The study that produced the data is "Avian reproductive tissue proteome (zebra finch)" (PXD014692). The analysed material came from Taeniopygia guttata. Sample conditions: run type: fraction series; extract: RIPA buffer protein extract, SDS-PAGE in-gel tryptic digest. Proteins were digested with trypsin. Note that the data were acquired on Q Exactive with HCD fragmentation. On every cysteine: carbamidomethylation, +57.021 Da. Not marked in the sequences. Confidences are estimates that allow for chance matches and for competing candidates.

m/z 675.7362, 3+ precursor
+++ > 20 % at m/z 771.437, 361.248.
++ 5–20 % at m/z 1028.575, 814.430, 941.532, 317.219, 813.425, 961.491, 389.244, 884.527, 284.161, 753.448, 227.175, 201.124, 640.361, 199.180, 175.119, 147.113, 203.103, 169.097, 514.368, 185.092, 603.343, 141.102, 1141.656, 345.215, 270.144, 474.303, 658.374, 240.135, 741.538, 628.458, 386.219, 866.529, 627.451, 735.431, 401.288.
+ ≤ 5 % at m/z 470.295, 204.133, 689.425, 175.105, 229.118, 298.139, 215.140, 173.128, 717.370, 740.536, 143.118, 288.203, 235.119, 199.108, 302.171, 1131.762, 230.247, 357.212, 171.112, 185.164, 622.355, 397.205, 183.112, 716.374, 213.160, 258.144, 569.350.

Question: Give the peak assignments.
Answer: y1 (175.119) | y4 (474.303) | y5 (603.343) | y7 (771.437) | y7^2 (386.219) | y8 (884.527) | y9 (941.532) | y10 (1028.575) | y11 (1141.656) | b2 (203.103) | b3 (302.171) | b7 (658.374) | b2-H2O (185.092) | b3-H2O (284.161) | b7-H2O (640.361) | b8-H2O (753.448) | b9-H2O (866.529) | a2 (175.105) | int PA-CO (141.102) | int GI-CO (143.118) | int PA (169.097) | int GI (171.112) | int TV-CO (173.128) | int TV-H2O (183.112) | int VL-CO (185.164) | int LL-CO (199.180) | int TV (201.124) | int VL (213.160) | int LT (215.140) | int LL (227.175) | int EV (229.118) | int LSG-H2O (240.135) | int LSG (258.144) | int PAE (298.139) | int LTAA (357.212) | int PAEV (397.205)

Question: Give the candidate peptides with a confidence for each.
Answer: TTVLTAALLLSGIPAEVISR (near certain, 99%)

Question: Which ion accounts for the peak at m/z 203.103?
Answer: That's b2 at m/z 203.103, in other words the first 2 residues (TT), charge 1+.

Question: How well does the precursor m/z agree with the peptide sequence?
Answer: -0.7 ppm, based on a calculated m/z of 675.7367.

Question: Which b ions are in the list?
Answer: b2, b3 and b7.